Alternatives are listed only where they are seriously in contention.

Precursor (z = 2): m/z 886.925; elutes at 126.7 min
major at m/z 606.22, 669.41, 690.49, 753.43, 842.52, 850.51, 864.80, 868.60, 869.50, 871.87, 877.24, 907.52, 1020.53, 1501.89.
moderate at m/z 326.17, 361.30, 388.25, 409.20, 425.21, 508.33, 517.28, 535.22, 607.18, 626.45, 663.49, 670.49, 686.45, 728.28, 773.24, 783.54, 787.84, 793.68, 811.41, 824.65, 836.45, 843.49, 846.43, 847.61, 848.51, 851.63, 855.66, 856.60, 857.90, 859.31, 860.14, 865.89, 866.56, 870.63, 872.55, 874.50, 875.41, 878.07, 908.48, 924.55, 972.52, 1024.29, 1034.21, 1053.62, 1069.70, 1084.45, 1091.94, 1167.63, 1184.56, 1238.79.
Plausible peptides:
  (+27.99)-EFTEAFLGC(+57.02)PAIHPR (confidence 0.80)
  something else (confidence 0.20)
Identified fragments: [(388.25, "b3-H2O"), (409.20, "y3"), (517.28, "b4-H2O"), (535.22, "b4"), (606.22, "b5"), (607.18, "b5 isotope"), (690.49, "y6"), (753.43, "b6"), (848.51, "b7-H2O"), (850.51, "y7"), (851.63, "y7 isotope"), (866.56, "b7"), (907.52, "y8"), (908.48, "y8 isotope"), (1020.53, "y9"), (1167.63, "y10"), (1238.79, "y11"), (1501.89, "b13")]

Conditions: The sample was prepared from Homo sapiens. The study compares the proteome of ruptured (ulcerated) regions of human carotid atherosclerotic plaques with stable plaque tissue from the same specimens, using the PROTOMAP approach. 100 µg protein extract separated on 10% SDS-PAGE; each lane cut into 22 bands, in-gel trypsin digestion; label-free LC-MS/MS on LTQ or LTQ Orbitrap Velos. Experimental condition: material: carotid atherosclerotic plaque tissue; clinical group: carotid atherosclerosis; method: SDS-PAGE in-gel tryptic digest, label-free LC-MS/MS; fraction: gel band 1. Protein cleavage by trypsin. Peptides were fragmented with CID. MS2 resolution: low (0.5 m/z tolerance).